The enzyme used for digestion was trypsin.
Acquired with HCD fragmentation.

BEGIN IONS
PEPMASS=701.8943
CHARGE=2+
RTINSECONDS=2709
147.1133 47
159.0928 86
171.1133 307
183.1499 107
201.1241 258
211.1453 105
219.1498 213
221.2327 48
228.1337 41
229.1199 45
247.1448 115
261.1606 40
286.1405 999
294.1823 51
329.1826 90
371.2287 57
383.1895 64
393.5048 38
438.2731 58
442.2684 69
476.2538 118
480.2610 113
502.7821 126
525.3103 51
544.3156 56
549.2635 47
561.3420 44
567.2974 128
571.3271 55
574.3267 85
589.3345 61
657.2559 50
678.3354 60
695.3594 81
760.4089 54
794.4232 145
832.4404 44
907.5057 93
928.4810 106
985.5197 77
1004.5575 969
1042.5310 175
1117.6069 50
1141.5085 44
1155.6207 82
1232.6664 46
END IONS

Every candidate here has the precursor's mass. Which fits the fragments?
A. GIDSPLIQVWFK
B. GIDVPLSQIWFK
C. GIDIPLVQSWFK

(C)
b and y ions matched in the spectrum: 6 for A, 6 for B and 12 for C.

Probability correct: 99%
Peak assignments:
y1	147.11
imm W	159.09
b2	171.11
internal IP-CO	183.15
internal ID-CO	201.12
internal IP	211.15
internal VQ	228.13
internal ID	229.12
b3	286.14
y2	294.18
internal PLVQ	438.27
y3	480.26
y8²⁺	502.78
y4	567.30
y5	695.36
y6	794.42
y7	907.51
y8	1004.56
y10	1232.67
Another precursor seems to contribute: FVLGGPAADAGLTGR, 2+, precursor 701.38. Ions: b2 247.14, b6 571.33, y10 928.48, y12 1042.53, y13 1155.62